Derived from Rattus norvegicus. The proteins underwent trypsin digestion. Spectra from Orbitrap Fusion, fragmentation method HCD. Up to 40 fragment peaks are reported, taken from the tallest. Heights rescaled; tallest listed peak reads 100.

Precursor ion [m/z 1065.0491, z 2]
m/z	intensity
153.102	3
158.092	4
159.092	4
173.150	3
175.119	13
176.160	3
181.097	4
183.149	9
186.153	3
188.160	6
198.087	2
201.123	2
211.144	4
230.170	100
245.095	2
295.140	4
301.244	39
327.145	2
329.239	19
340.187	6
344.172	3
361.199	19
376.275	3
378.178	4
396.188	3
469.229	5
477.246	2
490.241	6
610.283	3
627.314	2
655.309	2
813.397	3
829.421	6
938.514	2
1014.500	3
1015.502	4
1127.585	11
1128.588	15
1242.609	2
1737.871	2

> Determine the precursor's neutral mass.
A neutral mass of 2128.084 Da follows from (m/z − 1.00728) × 2.

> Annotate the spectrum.
y_1 (175.12); y_2 (361.20); y_3 (490.24); y_6 (829.42); y_8 (1014.50); y_9 (1127.59); y_10 (1242.61); b_1 (329.24); y_1-NH3 (158.09); y_2-NH3 (344.17); b_7-CH4SO (938.51); a_1 (301.24); int. PIE (340.19); int. PIEE (469.23); int. PIEEW (655.31); imm. W (159.09); whole tag (230.17); y_9 13C (1128.59)

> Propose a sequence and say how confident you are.
(+229.16)-VPM(+15.99)NTVDLGQPIEEWR, firm

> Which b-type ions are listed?
b1.